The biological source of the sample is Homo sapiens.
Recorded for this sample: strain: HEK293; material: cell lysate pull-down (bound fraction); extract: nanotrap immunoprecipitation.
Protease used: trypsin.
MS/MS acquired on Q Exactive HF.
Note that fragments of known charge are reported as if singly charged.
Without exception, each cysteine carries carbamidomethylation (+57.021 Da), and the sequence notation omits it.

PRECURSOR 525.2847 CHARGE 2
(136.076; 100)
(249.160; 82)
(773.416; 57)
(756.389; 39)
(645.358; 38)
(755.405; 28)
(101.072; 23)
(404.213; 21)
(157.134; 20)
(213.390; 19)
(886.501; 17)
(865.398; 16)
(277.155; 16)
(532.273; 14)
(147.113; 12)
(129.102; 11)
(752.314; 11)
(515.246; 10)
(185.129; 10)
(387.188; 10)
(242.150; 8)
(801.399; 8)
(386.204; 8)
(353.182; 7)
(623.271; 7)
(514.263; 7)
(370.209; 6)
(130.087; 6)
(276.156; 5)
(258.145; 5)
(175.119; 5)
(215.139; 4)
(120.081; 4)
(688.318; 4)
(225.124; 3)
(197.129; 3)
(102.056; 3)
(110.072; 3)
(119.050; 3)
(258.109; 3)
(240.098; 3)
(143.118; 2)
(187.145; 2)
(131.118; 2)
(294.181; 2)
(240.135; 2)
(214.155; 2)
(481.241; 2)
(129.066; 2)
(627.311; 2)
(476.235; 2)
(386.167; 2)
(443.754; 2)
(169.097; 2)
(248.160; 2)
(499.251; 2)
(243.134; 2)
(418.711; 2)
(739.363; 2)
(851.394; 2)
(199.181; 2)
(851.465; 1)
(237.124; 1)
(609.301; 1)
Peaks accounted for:
147.113  y1 +K
276.156  y2 +E
404.213  y3 +Q
532.273  y4 +Q
645.358  y5 +L
773.416  y6 +Q
886.501  y7 +L
443.754  y7^2+
277.155  b2 +YL
129.102  y1-18
130.087  y1-17
258.145  y2-18
386.204  y3-18
387.188  y3-17
514.263  y4-18
515.246  y4-17
755.405  y6-18
756.389  y6-17
249.160  a2
214.155  int(LQ-28)
240.098  int(QE-18)
242.150  int(LQ)
258.109  int(QE)
370.209  int(QLQ)
386.167  int(QQE)
499.251  int(LQQE)
101.072  immonium Q
102.056  immonium E
136.076  immonium Y
Peptide: YLQLQQEK (prob. 99%)
Elemental formula: C47H76N12O15
Protein: Golgi integral membrane protein 4 (GOLIM4, O00461)
Position in protein: 157-164
Organism: Homo sapiens
Neutral mass: 1048.555 Da
Order not fixed by the main ion series: none